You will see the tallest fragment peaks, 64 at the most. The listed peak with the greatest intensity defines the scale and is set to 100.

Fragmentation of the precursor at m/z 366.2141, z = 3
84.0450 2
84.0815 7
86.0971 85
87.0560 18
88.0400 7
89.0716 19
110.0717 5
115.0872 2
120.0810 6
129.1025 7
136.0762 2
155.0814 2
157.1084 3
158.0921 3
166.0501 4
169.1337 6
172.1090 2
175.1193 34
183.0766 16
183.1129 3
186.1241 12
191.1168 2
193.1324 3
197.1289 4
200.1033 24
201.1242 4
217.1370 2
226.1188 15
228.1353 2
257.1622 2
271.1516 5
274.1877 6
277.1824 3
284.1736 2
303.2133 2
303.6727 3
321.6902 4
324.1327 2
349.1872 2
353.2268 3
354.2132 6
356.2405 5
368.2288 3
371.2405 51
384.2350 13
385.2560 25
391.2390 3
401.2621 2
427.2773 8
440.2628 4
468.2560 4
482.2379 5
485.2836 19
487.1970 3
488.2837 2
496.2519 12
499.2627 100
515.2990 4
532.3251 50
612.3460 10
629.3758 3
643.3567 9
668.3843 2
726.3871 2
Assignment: RGGLDINPVR (confidence 99%)
Molecular formula: C46H81N17O14
Mass error: +5.1 ppm
Matched intensity: 60%
Bonds covered: 7 of 9
Precursor neutral mass: 1095.620 Da
Residues whose order the peaks leave open: R1-G3
Peak annotations:
Imm-L/I 86.10
Imm-N 87.06
Imm-D 88.04
y1-H2O 157.11
y1-NH3 158.09
PV-CO internal 169.13
y1 175.12
y3++ 186.12
PV internal 197.13
IN internal 228.14
y2-NH3 257.16
b3 271.15
y2 274.19
y3-H2O 353.23
y3-NH3 354.21
a4 356.24
y3 371.24
b4 384.24
y4-NH3 468.26
b5-NH3 482.24
y4 485.28
b5 499.26
b6 612.35
b7 726.39

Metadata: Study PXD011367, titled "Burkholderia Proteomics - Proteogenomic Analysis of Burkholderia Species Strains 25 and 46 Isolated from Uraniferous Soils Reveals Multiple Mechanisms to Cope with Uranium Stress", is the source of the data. The biological material was derived from Burkholderia sp. H5.7(2011). Proteins were cut into peptides with trypsin. The instrument used was Q Exactive.